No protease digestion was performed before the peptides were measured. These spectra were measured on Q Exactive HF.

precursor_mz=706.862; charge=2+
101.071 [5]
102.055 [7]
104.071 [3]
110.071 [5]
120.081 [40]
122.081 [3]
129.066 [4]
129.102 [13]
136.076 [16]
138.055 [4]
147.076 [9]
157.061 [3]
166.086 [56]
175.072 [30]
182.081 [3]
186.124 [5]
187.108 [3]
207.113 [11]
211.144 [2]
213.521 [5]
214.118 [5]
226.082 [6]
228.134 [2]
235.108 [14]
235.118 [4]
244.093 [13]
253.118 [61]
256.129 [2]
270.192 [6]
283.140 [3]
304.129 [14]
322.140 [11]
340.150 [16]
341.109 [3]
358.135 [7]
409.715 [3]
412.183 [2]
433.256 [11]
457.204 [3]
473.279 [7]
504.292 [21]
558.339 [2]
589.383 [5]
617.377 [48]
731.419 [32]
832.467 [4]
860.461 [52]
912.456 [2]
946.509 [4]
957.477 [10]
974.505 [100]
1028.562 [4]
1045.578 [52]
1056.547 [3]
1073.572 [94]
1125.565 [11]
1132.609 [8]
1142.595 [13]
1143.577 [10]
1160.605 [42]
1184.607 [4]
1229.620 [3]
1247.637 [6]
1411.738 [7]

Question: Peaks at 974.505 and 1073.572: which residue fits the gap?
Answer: Between the peaks lies a gap of 99.067, matching valine (V), for which the residue mass is 99.068.

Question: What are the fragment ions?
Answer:
166.09  y1 +F
253.12  y2 +S
340.15  y3 +S
270.19  b2 +RI
433.26  b3 +Y
504.29  b4 +A
617.38  b5 +L
731.42  b6 +N
860.46  b7 +E
974.51  b8 +N
1073.57  b9 +V
1160.61  b10 +S
1247.64  b11 +S
235.11  y2-H2O
322.14  y3-H2O
957.48  b8-NH3
1056.55  b9-NH3
1142.60  b10-H2O
1143.58  b10-NH3
1229.62  b11-H2O
589.38  a5
832.47  a7
946.51  a8
1045.58  a9
1132.61  a10
147.08  int(SS-CO)
157.06  int(SS-H2O)
175.07  int(SS)
186.12  int(NV-CO)
187.11  int(VS)
214.12  int(NV)
226.08  int(NE-H2O)
228.13  int(LN)
244.09  int(NE)
358.14  int(NEN)
457.20  int(NENV)
102.06  immonium E
120.08  immonium F
136.08  immonium Y

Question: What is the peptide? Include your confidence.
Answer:
1. RIYALNENVSSF (confidence 99%)

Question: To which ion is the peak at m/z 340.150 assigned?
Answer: The peak at m/z 340.150 comes from y3, that is, the last 3 residues (SSF), charge 1+.

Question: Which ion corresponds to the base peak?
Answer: The signal at m/z 974.505 corresponds to b8, namely the first 8 residues (RIYALNEN), charge 1+.